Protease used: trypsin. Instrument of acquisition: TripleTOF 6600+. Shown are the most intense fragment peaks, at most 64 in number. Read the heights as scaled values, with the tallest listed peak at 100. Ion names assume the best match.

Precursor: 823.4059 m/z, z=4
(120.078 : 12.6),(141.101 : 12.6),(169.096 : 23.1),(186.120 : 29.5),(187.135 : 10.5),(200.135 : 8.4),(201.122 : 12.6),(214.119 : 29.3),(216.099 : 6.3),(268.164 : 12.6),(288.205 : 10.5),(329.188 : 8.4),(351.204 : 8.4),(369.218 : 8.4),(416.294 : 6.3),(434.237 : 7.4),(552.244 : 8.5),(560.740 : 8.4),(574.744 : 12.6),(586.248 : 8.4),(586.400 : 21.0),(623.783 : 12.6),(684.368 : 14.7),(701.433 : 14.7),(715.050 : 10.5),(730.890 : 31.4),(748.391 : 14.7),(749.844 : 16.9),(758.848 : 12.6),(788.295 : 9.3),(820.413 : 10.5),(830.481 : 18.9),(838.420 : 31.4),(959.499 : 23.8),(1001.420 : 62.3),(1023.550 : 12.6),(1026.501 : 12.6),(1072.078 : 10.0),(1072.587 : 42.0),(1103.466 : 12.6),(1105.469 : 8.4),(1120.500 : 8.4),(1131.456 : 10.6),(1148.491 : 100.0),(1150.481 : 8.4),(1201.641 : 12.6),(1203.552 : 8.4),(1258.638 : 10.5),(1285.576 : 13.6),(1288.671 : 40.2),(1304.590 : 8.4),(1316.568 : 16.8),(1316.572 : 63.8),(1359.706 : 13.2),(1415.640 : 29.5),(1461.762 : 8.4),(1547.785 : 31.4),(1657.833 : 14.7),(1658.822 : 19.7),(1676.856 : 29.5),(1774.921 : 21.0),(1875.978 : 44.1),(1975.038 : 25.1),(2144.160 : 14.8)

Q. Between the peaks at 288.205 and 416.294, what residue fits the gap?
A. The observed gap, 128.089, agrees with the residue mass of lysine (K), 128.095.

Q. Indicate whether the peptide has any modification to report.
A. No, there is none to report.

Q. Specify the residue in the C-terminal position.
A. R (arginine).

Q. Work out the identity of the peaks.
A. 120.078 Imm-F, 141.101 internal PA-CO, 169.096 internal PA, 186.120 a(2), 200.135 y(3)-NH3 2+, 201.122 internal VT, 214.119 b(2), 216.099 internal QS, 268.164 internal PAV, 288.205 y(2), 416.294 y(3), 574.744 b(9) 2+, 586.400 y(5), 701.433 y(6), 715.050 y(20) 3+, 730.890 y(13) 2+, 749.844 b(13)-H2O 2+, 758.848 b(13) 2+, 830.481 y(7), 838.420 y(15) 2+, 959.499 y(8), 1001.420 b(8), 1023.550 y(19) 2+, 1026.501 y(27) 3+, 1072.078 y(20) 2+, 1072.587 y(9), 1131.456 b(9)-NH3, 1148.491 b(9), 1201.641 y(10), 1288.671 y(11), 1316.572 b(11), 1359.706 y(12), 1415.640 b(12), 1547.785 y(14), 1657.833 y(15)-H2O, 1658.822 y(15)-NH3, 1774.921 y(16), 1875.978 y(17), 1975.038 y(18)

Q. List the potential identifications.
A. NVDEEREEFPAVTVQSTASEIEEDGIKLR
Est. probability: 99%

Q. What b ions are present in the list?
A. b2, b8, b9, b11, b12 and b13.

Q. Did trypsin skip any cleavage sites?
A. 2 left uncut: after R6 and K27.